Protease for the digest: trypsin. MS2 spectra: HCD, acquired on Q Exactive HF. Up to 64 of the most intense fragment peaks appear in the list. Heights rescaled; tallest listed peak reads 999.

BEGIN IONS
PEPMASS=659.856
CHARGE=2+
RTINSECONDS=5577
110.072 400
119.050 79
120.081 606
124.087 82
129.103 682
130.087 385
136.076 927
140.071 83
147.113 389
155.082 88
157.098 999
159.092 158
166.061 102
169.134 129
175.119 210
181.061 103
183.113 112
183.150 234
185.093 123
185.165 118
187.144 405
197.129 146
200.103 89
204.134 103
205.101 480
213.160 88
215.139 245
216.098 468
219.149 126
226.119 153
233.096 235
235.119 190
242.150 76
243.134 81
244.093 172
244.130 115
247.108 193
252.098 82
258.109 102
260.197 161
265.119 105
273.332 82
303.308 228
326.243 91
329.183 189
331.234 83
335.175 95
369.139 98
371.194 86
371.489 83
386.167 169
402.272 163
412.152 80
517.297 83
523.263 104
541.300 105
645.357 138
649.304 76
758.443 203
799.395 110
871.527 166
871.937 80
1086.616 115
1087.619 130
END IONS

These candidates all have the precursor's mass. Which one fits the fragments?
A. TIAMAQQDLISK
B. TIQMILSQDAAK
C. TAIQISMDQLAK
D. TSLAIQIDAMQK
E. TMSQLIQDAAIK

Option E. Match counts for b and y ions: 2 for A, 2 for B, 2 for C, 1 for D and 10 for E.

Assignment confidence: secure
Assigned peaks:
y1+	147.113
y2+	260.197
y3+	331.234
y4+	402.272
y5+	517.297
y6+	645.357
y7+	758.443
y8+	871.527
y10+	1086.616
b2+	233.096
y1-H2O+	129.103
y1-NH3+	130.087
a2+	205.101
internal-DAA	258.109
internal-SQL	329.183
internal-DAAI	371.194
internal-QDAA	386.167
y10+ 13C	1087.619